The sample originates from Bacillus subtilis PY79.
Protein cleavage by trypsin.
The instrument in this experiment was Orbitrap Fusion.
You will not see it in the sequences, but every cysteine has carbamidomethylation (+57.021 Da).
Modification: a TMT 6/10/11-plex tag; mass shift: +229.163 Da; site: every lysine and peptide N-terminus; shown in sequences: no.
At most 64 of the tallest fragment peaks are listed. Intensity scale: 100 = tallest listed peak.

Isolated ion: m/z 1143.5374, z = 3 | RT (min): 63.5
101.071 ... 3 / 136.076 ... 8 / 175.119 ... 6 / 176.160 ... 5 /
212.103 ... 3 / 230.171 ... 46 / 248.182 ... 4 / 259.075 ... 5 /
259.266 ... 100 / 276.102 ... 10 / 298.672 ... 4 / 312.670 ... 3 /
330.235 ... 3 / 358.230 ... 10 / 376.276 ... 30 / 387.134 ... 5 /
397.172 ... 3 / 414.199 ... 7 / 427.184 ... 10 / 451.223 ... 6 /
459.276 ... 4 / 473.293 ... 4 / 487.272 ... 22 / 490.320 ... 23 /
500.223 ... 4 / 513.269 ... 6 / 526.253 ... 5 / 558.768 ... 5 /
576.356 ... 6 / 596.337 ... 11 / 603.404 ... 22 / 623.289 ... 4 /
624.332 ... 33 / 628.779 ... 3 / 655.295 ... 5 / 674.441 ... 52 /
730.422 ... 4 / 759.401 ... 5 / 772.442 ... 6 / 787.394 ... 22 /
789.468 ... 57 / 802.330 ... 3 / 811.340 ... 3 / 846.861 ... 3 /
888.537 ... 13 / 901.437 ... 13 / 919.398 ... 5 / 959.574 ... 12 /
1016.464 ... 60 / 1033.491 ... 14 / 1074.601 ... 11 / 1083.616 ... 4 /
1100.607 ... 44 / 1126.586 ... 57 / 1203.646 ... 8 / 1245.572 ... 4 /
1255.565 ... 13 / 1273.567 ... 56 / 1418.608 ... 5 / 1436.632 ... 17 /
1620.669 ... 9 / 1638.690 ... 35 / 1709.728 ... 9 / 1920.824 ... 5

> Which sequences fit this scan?
QEHYNDQEYSDAQM[+15.9949]QLEDAVN[+0.9840]ALNK (confidence 99%)

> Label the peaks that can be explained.
376.276 [y1]; 490.320 [y2]; 603.404 [y3]; 674.441 [y4]; 789.468 [y5]; 888.537 [y6]; 959.574 [y7]; 1074.601 [y8]; 1203.646 [y9]; 358.230 [b1]; 487.272 [b2]; 624.332 [b3]; 312.670 [b3²⁺]; 787.394 [b4]; 901.437 [b5]; 451.223 [b5²⁺]; 1016.464 [b6]; 1273.567 [b8]; 1436.632 [b9]; 1638.690 [b11]; 1709.728 [b12]; 919.398 [b13²⁺]; 473.293 [y2-NH3]; 772.442 [y5-NH3]; 500.223 [b6-NH3²⁺]; 1255.565 [b8-H2O]; 628.779 [b8-NH3²⁺]; 1418.608 [b9-H2O]; 1620.669 [b11-H2O]; 811.340 [b11-NH3²⁺]; 846.861 [b12-NH3²⁺]; 1920.824 [b14-CH4SO]; 330.235 [a1]; 459.276 [a2]; 596.337 [a3]; 759.401 [a4]; 1245.572 [a8]; 276.102 [QM[+15.9949] internal]; 414.199 [N[+0.9840]ALN internal]; 101.071 [immonium Q]; 136.076 [immonium Y]; 230.171 [cleaved tag]

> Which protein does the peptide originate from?
Uncharacterized protein YtzC (ytzC, O32073), residues 31 to 55.